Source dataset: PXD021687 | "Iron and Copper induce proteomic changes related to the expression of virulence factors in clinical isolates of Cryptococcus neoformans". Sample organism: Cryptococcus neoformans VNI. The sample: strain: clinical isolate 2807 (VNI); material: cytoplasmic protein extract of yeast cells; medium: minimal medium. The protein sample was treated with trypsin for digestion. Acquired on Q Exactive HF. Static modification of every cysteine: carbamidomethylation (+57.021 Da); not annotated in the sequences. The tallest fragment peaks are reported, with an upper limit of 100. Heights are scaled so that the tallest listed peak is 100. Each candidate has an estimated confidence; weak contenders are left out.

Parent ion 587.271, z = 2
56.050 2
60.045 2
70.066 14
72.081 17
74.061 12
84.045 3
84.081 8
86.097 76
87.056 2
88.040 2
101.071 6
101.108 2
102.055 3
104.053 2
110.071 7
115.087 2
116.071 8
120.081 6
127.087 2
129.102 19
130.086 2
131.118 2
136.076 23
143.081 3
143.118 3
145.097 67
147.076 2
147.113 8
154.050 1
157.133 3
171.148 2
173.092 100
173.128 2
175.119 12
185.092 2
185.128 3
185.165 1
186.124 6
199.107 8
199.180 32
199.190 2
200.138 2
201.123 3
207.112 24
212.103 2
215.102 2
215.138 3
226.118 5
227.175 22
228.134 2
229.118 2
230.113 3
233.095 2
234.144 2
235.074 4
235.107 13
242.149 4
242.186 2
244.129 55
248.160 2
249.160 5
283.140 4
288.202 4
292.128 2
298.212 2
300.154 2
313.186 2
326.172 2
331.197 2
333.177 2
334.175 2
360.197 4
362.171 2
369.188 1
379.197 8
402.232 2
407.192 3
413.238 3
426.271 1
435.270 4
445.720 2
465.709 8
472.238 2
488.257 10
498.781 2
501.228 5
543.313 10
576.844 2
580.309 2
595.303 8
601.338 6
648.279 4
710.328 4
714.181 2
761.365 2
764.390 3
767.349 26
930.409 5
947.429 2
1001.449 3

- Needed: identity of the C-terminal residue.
  The residue is arginine (R).

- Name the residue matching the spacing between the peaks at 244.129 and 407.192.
  The two peaks differ by 163.063; this matches tyrosine (Y), residue mass 163.063.

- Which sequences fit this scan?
  TAAYGDCFLR
Assignment confidence: 99%

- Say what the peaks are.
  a1 at 74.061, imm L/I at 86.097, imm D at 88.040, int(AA-CO) at 115.087, imm F at 120.081, imm Y at 136.076, int(AA) at 143.081, a2 at 145.097, b2 at 173.092, y1 at 175.119, int(AY-CO) at 207.112, b3-H2O at 226.118, int(AY) at 235.107, b3 at 244.129, y2 at 288.202, int(AYG) at 292.128, a4 at 379.197, b4 at 407.192, y3 at 435.270, y7^2+ at 465.709, y8^2+ at 501.228, y4 at 595.303, y5 at 710.328, y6 at 767.349, y7 at 930.409, y8 at 1001.449
Probable second peptide in the scan: LLADLGEEADK (2+, m/z 587.30): y1 at 147.113, b2 at 227.175, b3 at 298.212, y3 at 333.177, b4 at 413.238, y6 at 648.279, y7 at 761.365, y9 at 947.429